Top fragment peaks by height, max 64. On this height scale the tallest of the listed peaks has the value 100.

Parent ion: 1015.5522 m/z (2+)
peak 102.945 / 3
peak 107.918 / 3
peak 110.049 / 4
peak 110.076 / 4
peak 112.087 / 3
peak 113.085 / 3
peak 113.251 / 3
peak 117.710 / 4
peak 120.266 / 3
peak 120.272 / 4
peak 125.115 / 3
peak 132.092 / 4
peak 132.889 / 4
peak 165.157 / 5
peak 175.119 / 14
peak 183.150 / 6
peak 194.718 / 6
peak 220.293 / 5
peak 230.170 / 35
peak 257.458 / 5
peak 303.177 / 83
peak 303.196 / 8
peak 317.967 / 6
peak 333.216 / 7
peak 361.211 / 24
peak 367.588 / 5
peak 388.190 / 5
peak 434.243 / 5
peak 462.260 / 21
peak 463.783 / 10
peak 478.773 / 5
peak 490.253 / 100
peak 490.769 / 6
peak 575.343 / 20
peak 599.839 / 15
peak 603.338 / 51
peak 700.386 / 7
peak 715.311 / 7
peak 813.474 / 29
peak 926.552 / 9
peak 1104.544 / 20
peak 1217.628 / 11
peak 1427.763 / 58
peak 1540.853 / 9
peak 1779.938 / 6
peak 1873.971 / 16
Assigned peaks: 112.087 -> immonium R-NH3, 175.119 -> y1, 230.170 -> cleaved tag, 303.177 -> y2, 333.216 -> a1, 361.211 -> b1, 462.260 -> a2, 490.253 -> b2, 575.343 -> a3, 603.338 -> b3, 700.386 -> b4, 813.474 -> b5, 926.552 -> b6, 1104.544 -> y10, 1217.628 -> y11, 1427.763 -> y13, 1540.853 -> y14
Rank 1: [TMT6plex]-MELPIISNAMLIGDQR (99%)
Formula: C85[13C]4H153N22[15N]O26S2; Theoretical neutral mass: 2029.0903 Da; Error: -0.2 ppm; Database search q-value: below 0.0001; Source protein: Long-chain-fatty-acid--CoA ligase ACSBG1 (ACSBG1, A0ABI7Z3X1); Protein positions: 657-672; Precursor neutral mass: 2029.090 Da; Order not fixed by the main ion series: S7-D14

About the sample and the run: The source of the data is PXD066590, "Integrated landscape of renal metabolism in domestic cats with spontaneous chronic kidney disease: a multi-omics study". Biological source: Felis catus. Experimental condition: material: kidney medulla. Digestion of the proteins employed trypsin. These spectra were measured on Orbitrap Fusion Lumos.